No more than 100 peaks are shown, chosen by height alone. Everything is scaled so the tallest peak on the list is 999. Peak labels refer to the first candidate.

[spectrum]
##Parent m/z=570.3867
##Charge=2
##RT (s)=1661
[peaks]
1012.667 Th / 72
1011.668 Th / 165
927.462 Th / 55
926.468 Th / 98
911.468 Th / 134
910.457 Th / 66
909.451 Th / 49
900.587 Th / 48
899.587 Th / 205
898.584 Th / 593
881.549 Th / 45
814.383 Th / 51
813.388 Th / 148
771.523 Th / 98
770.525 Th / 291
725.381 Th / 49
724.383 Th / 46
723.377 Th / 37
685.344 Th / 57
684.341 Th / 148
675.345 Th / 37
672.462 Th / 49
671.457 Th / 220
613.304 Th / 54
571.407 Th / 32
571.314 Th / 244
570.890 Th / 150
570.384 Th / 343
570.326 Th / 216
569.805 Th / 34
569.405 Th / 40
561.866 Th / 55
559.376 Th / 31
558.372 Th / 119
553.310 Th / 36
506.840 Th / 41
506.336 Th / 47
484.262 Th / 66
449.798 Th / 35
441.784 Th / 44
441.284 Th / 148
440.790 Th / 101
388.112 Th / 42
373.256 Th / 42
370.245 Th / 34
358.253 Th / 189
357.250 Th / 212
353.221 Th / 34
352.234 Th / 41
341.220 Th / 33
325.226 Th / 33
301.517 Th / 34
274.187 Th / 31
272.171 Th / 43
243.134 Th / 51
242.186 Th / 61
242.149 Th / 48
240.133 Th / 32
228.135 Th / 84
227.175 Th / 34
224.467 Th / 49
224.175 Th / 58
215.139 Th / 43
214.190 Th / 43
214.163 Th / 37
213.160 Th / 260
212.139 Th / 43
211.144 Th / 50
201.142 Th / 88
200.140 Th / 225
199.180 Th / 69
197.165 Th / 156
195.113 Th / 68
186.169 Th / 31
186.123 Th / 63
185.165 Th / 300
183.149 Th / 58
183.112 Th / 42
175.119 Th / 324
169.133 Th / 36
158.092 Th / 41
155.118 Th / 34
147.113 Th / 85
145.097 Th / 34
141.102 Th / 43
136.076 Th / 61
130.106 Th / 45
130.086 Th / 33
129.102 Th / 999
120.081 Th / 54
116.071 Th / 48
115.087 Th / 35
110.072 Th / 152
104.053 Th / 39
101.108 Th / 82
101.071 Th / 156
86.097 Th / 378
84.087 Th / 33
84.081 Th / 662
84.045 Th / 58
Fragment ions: y1 175.119; y2 274.187; y3 373.256; y4 558.372; y5 671.457; y6 770.525; y7 898.584; y7^2 449.798; y8 1011.668; y8^2 506.336; b2 242.186; b3 370.245; y1-NH3 158.092; y7-NH3^2 441.284; b2-H2O 224.175; b3-H2O 352.234; b3-NH3 353.221; a1 101.108; a2 214.190; parent-NH3^2 561.866; parent^2 570.384; internal IQV 341.220; immonium Q-NH3 84.045; immonium K-NH3 84.081; immonium L/I 86.097; immonium Q 101.071; y7-NH3^2 13C 441.784; y8^2 13C 506.840; y4 13C 559.376; parent^2 13C 570.890; y5 13C 672.462; y6 13C 771.523; y7 13C 899.587; y7 13C2 900.587; y8 13C 1012.667
Rank 1: KIQVIK[Carbamidomethyl]VVR
Confidence: 0.90
Chemical formula: C52H98N16O12
Precursor error: +3.4 ppm
Backbone bonds with an ion: 8 of 8
Source protein: Large ribosomal subunit protein bL12 (rplL, A0ABY6I9Y2)
Organism: Streptomyces peucetius
Neutral mass: 1138.759 Da

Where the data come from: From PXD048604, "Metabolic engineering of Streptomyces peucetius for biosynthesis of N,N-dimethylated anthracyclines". Sample: Streptomyces peucetius subsp. caesius. The peptides result from digestion with trypsin. Acquisition: HCD on Q Exactive HF.